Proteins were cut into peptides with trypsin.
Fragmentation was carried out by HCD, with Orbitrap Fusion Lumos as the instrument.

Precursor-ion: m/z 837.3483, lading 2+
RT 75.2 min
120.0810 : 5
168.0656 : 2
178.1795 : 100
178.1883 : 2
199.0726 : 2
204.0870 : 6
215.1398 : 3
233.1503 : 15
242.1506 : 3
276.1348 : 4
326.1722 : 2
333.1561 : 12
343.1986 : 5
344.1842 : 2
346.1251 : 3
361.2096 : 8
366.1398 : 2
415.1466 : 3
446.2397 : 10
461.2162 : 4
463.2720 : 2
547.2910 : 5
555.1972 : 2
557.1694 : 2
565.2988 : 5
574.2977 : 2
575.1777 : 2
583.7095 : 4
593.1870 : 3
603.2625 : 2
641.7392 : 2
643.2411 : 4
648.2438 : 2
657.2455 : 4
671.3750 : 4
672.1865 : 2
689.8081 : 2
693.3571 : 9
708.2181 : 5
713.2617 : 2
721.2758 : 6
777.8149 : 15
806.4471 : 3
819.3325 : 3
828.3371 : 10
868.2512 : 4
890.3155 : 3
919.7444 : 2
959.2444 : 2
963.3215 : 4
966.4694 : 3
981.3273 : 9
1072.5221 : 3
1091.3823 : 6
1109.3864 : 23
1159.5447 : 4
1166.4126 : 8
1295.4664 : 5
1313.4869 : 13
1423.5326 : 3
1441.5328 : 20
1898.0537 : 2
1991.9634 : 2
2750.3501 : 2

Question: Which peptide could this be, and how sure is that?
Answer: ESESC[+57.0215]DC[+57.0215]LQGFQLT
Confidence: 99%
Other candidates: none found

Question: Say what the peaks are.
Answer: 233.1503 [y(2)], 361.2096 [y(3)], 565.2988 [y(5)], 693.3571 [y(6)], 806.4471 [y(7)], 966.4694 [y(8)], 346.1251 [b(3)], 593.1870 [b(5)], 708.2181 [b(6)], 868.2512 [b(7)], 981.3273 [b(8)], 1109.3864 [b(9)], 1166.4126 [b(10)], 1313.4869 [b(11)], 1441.5328 [b(12)], 215.1398 [y(2)-H2O], 343.1986 [y(3)-H2O], 344.1842 [y(3)-NH3], 547.2910 [y(5)-H2O], 199.0726 [b(2)-H2O], 415.1466 [b(4)-H2O], 575.1777 [b(5)-H2O], 963.3215 [b(8)-H2O], 1091.3823 [b(9)-H2O], 1295.4664 [b(11)-H2O], 1423.5326 [b(12)-H2O], 828.3371 [precursor-H2O^2+], 242.1506 [internal-LQ], 276.1348 [internal-FQ], 333.1561 [internal-QGF], 446.2397 [internal-LQGF], 461.2162 [internal-QGFQ], 120.0810 [immonium F]

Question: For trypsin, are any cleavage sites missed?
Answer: Missed sites: 0.

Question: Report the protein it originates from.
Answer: Tubulin beta-1 chain (P09203, Gallus gallus), residues 123 to 136 (shared; other genes: 7).

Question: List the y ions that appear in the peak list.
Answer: y2, y3, y5, y6, y7 and y8.